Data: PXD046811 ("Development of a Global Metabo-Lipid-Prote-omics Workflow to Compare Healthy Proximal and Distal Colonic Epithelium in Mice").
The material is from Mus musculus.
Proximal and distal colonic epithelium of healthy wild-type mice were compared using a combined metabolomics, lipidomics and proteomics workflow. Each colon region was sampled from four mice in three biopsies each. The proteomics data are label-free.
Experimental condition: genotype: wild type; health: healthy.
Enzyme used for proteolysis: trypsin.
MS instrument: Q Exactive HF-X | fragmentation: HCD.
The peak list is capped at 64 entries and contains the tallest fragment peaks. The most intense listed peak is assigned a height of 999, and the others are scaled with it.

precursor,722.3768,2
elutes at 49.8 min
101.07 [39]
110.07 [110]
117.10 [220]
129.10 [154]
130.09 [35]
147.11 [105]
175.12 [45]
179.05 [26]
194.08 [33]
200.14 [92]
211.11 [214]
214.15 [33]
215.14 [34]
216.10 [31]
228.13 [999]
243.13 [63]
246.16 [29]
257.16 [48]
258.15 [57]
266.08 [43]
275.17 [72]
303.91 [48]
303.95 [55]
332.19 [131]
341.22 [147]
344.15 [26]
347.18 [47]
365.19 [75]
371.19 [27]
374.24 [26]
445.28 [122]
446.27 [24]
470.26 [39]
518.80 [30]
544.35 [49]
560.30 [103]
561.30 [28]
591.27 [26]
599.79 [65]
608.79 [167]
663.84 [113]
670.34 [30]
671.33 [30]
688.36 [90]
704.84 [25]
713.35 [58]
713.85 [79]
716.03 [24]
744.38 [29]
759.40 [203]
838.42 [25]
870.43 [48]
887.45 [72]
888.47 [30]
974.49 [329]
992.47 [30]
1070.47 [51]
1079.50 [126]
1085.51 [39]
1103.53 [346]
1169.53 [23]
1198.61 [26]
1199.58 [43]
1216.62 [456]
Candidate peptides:
- VQIESQAQDLGQK [confident, 99%]
Molecular formula: C60H102N18O23 | Error: +1.7 ppm | Protein match: E3 ubiquitin-protein ligase TRIM31 (Trim31, Q8R0K2) | Order not shown by the fragments: V1-Q2
Peak identities:
b2: 228.13
y11: 1216.62
y10: 1103.53
y9: 974.49
b2-NH3: 211.11
y7: 759.40
y1-H2O: 129.10
b3: 341.22
y3: 332.19
y4: 445.28
y12-H2O^2: 663.84
y1: 147.11
y5: 560.30
a2: 200.14
y6: 688.36
y2: 275.17
y8: 887.45
IE internal: 243.13
y2-NH3: 258.15
y2-H2O: 257.16
y8-NH3: 870.43
y11-NH3: 1199.58
imm(Q): 101.07
y10-H2O: 1085.51
b4: 470.26
y1-NH3: 130.09
IE-CO internal: 215.14
SQ internal: 216.10
y6-NH3: 671.33
QIE internal: 371.19
y11-H2O: 1198.61